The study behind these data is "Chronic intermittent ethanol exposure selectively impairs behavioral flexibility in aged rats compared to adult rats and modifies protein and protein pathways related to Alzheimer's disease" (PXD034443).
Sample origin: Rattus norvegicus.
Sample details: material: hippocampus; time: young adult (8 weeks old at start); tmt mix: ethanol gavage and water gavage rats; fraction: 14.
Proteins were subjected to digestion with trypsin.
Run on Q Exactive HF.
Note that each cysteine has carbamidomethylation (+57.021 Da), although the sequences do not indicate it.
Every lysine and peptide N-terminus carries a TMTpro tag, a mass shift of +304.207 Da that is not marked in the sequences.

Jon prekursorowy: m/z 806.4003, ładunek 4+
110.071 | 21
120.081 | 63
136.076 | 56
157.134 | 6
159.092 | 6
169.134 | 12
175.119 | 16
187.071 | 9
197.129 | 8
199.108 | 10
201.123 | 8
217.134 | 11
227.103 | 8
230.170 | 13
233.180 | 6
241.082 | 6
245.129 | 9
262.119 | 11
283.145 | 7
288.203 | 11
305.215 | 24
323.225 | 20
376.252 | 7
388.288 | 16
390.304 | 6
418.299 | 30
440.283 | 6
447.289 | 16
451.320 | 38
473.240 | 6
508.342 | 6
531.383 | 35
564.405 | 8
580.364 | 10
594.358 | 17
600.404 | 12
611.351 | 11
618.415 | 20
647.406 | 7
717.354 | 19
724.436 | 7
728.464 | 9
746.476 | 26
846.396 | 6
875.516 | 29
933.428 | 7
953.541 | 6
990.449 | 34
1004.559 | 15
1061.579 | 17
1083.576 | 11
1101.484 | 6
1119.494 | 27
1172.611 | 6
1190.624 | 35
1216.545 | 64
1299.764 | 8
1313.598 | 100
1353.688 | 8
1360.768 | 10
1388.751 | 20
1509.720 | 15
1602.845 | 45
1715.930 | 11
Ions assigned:
ion	m/z
y1 +R	175.119
y2 +L	288.203
y6	717.354
y7 +E	846.396
y8 +S	933.428
y9 +G	990.449
y10 +E	1119.494
y11 +P	1216.545
y12 +P	1313.598
y14 +PV	1509.720
b1 +L	418.299
b2 +L	531.383
b3 +S	618.415
b4 +Q	746.476
b5 +E	875.516
b6 +E	1004.559
b7 +G	1061.579
b8 +E	1190.624
b9 +Y	1353.688
y10-H2O	1101.484
b3-H2O	600.404
b4-H2O	728.464
b8-H2O	1172.611
a1	390.304
internal-VP-CO	169.134
internal-EG	187.071
internal-VP	197.129
internal-PE-CO	199.108
internal-LS	201.123
internal-PE	227.103
internal-FN	262.119
immonium F	120.081
immonium Y	136.076
tag ion	305.215
Proposed peptides:
1. LLSQEEGEYFNVPVPPEGSEGNEELR	secure
Mods: only the fixed ones
Explained intensity: 67%
Residues the ladder does not order: F10-V12, P13-V14, G21-E24